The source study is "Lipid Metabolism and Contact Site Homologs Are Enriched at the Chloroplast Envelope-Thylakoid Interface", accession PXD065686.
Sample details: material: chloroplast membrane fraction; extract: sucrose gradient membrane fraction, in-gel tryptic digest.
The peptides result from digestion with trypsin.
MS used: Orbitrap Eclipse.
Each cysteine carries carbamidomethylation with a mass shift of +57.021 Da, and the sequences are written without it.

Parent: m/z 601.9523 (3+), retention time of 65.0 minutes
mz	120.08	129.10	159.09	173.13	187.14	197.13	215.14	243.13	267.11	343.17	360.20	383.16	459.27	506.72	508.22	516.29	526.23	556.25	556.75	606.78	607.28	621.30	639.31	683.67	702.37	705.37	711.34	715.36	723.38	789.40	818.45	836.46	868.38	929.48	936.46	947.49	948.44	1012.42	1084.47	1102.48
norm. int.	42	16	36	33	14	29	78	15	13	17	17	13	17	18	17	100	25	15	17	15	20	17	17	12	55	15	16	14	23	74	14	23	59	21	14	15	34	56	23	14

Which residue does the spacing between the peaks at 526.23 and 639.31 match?
They sit 113.08 apart, and that matches leucine or isoleucine (L/I) (residue mass 113.08).

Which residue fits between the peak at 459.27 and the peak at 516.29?
Gap: 57.02 | Match: glycine (G) | Residue mass: 57.02

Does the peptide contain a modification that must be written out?
Nope.

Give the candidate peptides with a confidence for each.
HETASINDFSWGVANR (prob. 99%)

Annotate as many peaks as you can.
120.08 F immonium
159.09 W immonium
267.11 b2
343.17 y3-17
360.20 y3
459.27 y4
508.22 b5-18
516.29 y5
526.23 b5
621.30 b6-18
639.31 b6
702.37 y6
789.40 y7
868.38 b8
936.46 y8
1084.47 b10-18
1102.48 b10

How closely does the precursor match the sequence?
The m/z calculates to 601.9518, so the error is +0.8 ppm.

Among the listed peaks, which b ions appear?
b2, b5, b6, b8 and b10.

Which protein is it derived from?
Glutamine synthetase leaf isozyme, chloroplastic (GS2, P08281, Pisum sativum), residues 354 to 369 (shared; other genes: 1).